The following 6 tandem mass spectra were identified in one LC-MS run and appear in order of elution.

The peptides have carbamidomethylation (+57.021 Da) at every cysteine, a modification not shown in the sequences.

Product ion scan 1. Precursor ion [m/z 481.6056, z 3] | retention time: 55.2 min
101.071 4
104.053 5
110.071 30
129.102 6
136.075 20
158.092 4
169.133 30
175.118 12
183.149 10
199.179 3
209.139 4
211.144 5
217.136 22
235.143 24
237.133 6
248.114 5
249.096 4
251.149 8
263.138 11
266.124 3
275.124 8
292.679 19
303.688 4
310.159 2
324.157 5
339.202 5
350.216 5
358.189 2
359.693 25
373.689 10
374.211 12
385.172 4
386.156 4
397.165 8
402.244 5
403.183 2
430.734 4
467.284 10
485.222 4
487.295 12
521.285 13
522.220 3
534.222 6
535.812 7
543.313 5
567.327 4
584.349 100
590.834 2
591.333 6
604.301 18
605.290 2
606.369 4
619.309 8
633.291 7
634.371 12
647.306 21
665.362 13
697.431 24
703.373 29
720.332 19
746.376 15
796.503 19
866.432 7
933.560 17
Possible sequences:
1) IMQHHVLPIQAR (99%)
Assigned peaks: 175.118 y1 | 374.211 y3 | 487.295 y4 | 584.349 y5 | 292.679 y5 2+ | 697.431 y6 | 796.503 y7 | 933.560 y8 | 467.284 y8 2+ | 535.812 y9 2+ | 665.362 y11 2+ | 647.306 b5 | 324.157 b5 2+ | 746.376 b6 | 373.689 b6 2+ | 158.092 y1-NH3 | 567.327 y5-NH3 | 591.333 y10-NH3 2+ | 217.136 a2 | 619.309 a5 | 183.149 internal LP-CO | 209.139 internal HV-CO | 211.144 internal LP | 237.133 internal HV | 266.124 internal QH | 275.124 internal HH | 339.202 internal PIQ | 350.216 internal HVL | 397.165 internal MQH | 403.183 internal QHH | 534.222 internal MQHH | 101.071 Imm-Q | 104.053 Imm-M | 110.071 Imm-H

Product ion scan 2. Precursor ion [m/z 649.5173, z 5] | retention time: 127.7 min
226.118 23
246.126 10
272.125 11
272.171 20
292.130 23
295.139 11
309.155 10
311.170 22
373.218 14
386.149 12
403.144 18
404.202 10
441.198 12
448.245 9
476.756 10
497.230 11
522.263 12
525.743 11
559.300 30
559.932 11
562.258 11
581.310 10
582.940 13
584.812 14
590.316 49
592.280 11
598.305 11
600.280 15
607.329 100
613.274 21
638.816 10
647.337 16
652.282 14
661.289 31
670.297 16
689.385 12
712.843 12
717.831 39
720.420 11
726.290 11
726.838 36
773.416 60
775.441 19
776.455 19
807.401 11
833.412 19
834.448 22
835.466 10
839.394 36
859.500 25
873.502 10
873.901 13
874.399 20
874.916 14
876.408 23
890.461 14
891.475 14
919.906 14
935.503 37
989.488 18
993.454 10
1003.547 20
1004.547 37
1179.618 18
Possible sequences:
1) SAHSTHAGHAGHTSLPQCINPFTNLPHTPR (90%)
Assigned peaks: 272.171 y2 | 373.218 y3 | 607.329 y5 | 720.420 y6 | 834.448 y7 | 935.503 y8 | 1179.618 y10 | 590.316 y10 2+ | 647.337 y11 2+ | 670.297 b14 2+ | 726.838 b15 2+ | 839.394 b17 2+ | 559.932 b17 3+ | 613.274 b18 3+ | 581.310 y10-H2O 2+ | 661.289 b14-H2O 2+ | 717.831 b15-H2O 2+ | 226.118 internal PQ | 386.149 internal PQC

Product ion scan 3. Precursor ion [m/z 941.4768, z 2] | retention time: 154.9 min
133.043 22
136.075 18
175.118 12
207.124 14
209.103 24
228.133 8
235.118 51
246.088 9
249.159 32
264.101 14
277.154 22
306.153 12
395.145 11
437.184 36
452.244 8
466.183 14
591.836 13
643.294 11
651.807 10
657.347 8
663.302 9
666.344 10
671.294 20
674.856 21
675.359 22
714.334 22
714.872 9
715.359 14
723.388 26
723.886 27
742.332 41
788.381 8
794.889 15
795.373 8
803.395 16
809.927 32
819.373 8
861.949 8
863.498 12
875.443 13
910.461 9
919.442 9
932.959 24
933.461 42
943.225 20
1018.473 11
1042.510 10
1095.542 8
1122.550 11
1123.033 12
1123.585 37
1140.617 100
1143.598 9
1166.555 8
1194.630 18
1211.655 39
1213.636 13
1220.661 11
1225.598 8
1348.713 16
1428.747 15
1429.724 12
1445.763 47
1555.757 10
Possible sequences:
1) YICPHAPVRPVTLNMN (90%)
Assigned peaks: 264.101 y2 | 1140.617 y10 | 1211.655 y11 | 1348.713 y12 | 674.856 y12 2+ | 1445.763 y13 | 723.388 y13 2+ | 803.395 y14 2+ | 277.154 b2 | 437.184 b3 | 671.294 b5 | 742.332 b6 | 809.927 b14 2+ | 875.443 b15 2+ | 246.088 y2-H2O | 1123.585 y10-NH3 | 1194.630 y11-NH3 | 666.344 y12-NH3 2+ | 1428.747 y13-NH3 | 714.872 y13-NH3 2+ | 794.889 y14-NH3 2+ | 249.159 a2 | 714.334 a6 | 932.959 prec-NH3 2+ | 207.124 internal PH-CO | 209.103 internal HA | 228.133 internal LN | 235.118 internal PH | 306.153 internal PHA | 395.145 internal CPH | 466.183 internal CPHA | 133.043 Imm-C(cam) | 136.075 Imm-Y | 675.359 y12 2+ iso1 | 723.886 y13 2+ iso1 | 933.461 prec-NH3 2+ iso1

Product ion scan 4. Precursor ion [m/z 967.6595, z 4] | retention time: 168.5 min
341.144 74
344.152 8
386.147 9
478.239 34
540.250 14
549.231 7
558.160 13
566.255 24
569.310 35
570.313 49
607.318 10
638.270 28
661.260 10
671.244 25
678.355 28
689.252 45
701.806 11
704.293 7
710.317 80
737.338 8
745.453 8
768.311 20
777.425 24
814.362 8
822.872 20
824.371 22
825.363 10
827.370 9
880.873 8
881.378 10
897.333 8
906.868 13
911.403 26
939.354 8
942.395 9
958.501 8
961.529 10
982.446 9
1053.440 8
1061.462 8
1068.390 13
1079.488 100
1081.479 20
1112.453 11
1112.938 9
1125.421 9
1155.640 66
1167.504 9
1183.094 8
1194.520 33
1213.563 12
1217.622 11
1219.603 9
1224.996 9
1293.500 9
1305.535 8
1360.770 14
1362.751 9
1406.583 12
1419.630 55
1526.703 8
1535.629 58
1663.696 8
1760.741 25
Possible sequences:
1) DDIGCGAPGCAACGGAHEGPALEPQPQDPASSVCPQPH (90%)
Assigned peaks: 478.239 y4 | 638.270 y5 | 737.338 y6 | 824.371 y7 | 911.403 y8 | 982.446 y9 | 1079.488 y10 | 540.250 y10 2+ | 1194.520 y11 | 1419.630 y13 | 710.317 y13 2+ | 822.872 y15 2+ | 689.252 b7 | 1112.453 b23 2+ | 1224.996 b25 2+ | 701.806 y13-NH3 2+ | 814.362 y15-NH3 2+ | 671.244 b7-H2O | 661.260 a7 | 341.144 internal PQD | 386.147 internal CPQ | 566.255 internal PQPQD

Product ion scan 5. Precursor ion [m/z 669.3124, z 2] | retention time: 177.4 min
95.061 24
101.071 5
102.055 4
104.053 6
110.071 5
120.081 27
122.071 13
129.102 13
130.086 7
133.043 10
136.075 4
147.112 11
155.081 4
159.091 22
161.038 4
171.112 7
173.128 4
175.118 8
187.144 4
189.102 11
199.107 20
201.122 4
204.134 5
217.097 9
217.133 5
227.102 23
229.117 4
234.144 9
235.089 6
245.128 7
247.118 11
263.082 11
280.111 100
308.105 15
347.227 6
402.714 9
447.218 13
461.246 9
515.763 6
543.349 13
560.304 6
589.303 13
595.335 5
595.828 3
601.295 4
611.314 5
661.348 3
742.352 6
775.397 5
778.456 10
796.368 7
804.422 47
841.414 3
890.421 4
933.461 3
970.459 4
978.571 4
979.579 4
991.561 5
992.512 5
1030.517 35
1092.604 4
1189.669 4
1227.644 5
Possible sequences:
1) CFPEPFINEGK (99%)
Assigned peaks: 147.112 y1 | 204.134 y2 | 447.218 y4 | 560.304 y5 | 804.422 y7 | 402.714 y7 2+ | 933.461 y8 | 1030.517 y9 | 515.763 y9 2+ | 308.105 b2 | 129.102 y1-H2O | 130.086 y1-NH3 | 133.043 a1 | 280.111 a2 | 199.107 internal PE-CO | 217.133 internal FP-CO | 227.102 internal PE | 245.128 internal FP | 601.295 internal PFINE | 102.055 Imm-E | 120.081 Imm-F

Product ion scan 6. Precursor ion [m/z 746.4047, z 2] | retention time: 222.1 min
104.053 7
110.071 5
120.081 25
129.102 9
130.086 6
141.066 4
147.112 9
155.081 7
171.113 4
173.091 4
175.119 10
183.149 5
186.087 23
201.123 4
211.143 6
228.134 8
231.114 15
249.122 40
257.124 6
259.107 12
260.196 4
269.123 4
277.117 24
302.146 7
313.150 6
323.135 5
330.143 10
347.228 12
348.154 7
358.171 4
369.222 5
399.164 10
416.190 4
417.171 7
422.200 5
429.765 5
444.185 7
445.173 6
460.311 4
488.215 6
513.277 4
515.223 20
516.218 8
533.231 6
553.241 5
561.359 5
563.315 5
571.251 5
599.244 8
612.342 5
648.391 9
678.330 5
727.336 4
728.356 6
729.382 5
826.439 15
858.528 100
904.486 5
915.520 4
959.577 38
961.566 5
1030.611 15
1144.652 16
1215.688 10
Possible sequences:
1) EFANATPLSTLSLK (99%)
Assigned peaks: 147.112 y1 | 260.196 y2 | 347.228 y3 | 460.311 y4 | 561.359 y5 | 648.391 y6 | 858.528 y8 | 429.765 y8 2+ | 959.577 y9 | 1030.611 y10 | 1144.652 y11 | 1215.688 y12 | 277.117 b2 | 348.154 b3 | 533.231 b5 | 129.102 y1-H2O | 130.086 y1-NH3 | 259.107 b2-H2O | 330.143 b3-H2O | 444.185 b4-H2O | 445.173 b4-NH3 | 515.223 b5-H2O | 249.122 a2 | 155.081 internal AT-H2O | 173.091 internal AT | 183.149 internal PL-CO | 186.087 internal AN | 201.123 internal LS | 211.143 internal PL | 257.124 internal ANA | 358.171 internal ANAT | 120.081 Imm-F

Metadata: Species: Homo sapiens. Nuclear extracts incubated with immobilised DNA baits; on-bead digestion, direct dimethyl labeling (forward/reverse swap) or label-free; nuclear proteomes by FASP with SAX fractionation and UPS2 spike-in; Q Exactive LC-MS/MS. The sample: strain: K562; treatment: none (nuclear proteome); extract: nuclear extract, FASP digest; method: label-free, SAX fractionation; fraction: SAX pH 11. Frag. method: HCD.